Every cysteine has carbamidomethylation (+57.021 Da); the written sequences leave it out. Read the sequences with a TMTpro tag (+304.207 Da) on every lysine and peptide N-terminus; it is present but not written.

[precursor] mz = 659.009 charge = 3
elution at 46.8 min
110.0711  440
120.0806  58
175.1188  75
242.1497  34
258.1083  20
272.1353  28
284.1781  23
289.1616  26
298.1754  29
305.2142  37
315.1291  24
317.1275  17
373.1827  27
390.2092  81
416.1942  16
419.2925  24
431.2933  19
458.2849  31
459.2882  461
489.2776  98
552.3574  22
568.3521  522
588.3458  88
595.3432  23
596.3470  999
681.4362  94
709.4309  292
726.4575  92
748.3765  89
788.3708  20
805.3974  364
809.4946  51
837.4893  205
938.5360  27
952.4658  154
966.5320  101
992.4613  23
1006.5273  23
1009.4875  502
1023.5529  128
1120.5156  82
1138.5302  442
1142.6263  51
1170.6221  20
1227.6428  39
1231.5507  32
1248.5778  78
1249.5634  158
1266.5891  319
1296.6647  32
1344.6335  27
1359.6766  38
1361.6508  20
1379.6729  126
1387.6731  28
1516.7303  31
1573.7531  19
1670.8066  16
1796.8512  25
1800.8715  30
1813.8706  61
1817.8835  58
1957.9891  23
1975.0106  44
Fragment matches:
- 110.0711: imm. H
- 120.0806: imm. F
- 175.1188: y1
- 242.1497: int LQ
- 258.1083: int QE
- 272.1353: y2-NH3
- 289.1616: y2
- 305.2142: intact tag
- 315.1291: int QEG
- 317.1275: int GCV
- 373.1827: y3-NH3
- 390.2092: y3
- 416.1942: int GCVV
- 431.2933: a2
- 459.2882: b2
- 489.2776: y4
- 568.3521: a3
- 588.3458: y5
- 596.3470: b3
- 681.4362: a4
- 709.4309: b4
- 748.3765: y6
- 788.3708: y7-NH3
- 805.3974: y7
- 809.4946: a5
- 837.4893: b5
- 938.5360: a6
- 952.4658: y8
- 966.5320: b6
- 992.4613: y9-NH3
- 1006.5273: b7-NH3
- 1009.4875: y9
- 1023.5529: b7
- 1120.5156: y10-H2O
- 1138.5302: y10
- 1142.6263: a8
- 1170.6221: b8
- 1227.6428: b9
- 1248.5778: y11-H2O
- 1249.5634: y11-NH3
- 1266.5891: y11
- 1359.6766: a10
- 1361.6508: y12-H2O
- 1379.6729: y12
- 1387.6731: b10
- 1516.7303: y13
- 1573.7531: y14
- 1975.0106: parent
Top hit: PGHLQEGFGCVVTNR
Match probability: 99%
Mods: only the fixed ones
Chemical formula: C79[13C]7H136N24[15N]2O25S
Calculated mass: 1974.0066 Da
Share of listed intensity explained: 92%
Backbone bonds with an ion: 14 of 14
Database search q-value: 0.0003
From protein: SERPINE1 mRNA-binding protein 1 (Serbp1, Q6AXS5)
Position in protein: 2-16
Organism: Rattus norvegicus

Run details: Derived from Rattus norvegicus. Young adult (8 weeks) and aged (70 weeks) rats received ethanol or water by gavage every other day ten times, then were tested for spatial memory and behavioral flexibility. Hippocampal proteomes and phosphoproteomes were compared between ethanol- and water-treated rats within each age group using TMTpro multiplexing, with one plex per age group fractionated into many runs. Sample details: material: hippocampus; time: aged (70 weeks old at start); tmt mix: ethanol gavage and water gavage rats; fraction: 2. Cleaved with trypsin. MS/MS acquired on Q Exactive HF.